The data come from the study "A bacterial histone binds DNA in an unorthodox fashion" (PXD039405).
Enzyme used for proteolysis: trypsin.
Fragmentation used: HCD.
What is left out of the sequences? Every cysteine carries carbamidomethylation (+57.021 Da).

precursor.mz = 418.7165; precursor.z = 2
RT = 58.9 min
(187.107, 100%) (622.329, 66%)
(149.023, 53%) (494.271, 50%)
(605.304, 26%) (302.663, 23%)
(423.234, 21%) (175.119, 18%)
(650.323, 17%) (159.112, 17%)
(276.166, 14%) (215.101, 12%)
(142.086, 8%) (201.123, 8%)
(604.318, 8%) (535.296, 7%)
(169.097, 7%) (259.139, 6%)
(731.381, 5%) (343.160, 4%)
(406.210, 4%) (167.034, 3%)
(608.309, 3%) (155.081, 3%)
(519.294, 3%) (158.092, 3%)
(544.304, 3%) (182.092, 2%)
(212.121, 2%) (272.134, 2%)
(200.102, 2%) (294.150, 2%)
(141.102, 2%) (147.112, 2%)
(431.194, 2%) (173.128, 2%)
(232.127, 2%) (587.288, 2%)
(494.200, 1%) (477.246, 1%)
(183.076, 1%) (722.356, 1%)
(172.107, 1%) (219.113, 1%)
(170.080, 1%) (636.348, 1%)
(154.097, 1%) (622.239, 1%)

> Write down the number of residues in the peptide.
Residues: 7.

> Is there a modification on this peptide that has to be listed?
Nope.

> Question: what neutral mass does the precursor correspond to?
Take the m/z, subtract 1.00728, multiply what remains by 2, and you get 835.418 Da.

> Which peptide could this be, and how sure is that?
DVQAFTR
Probability correct: 0.98

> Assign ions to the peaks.
187.11: a2 | 622.33: y5 | 494.27: y4 | 605.30: y5-NH3 | 302.66: y5-H2O^2+ | 423.23: y3 | 175.12: y1 | 276.17: y2 | 215.10: b2 | 604.32: y5-H2O | 259.14: y2-NH3 | 343.16: b3 | 406.21: y3-NH3 | 158.09: y1-NH3 | 200.10: internal QA | 477.25: y4-NH3 | 172.11: internal QA-CO | 219.11: internal AF

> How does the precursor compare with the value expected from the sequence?
Expected m/z 418.7167; deviation -0.4 ppm.

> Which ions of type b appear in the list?
b2 and b3.

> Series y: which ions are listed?
y1, y2, y3, y4 and y5.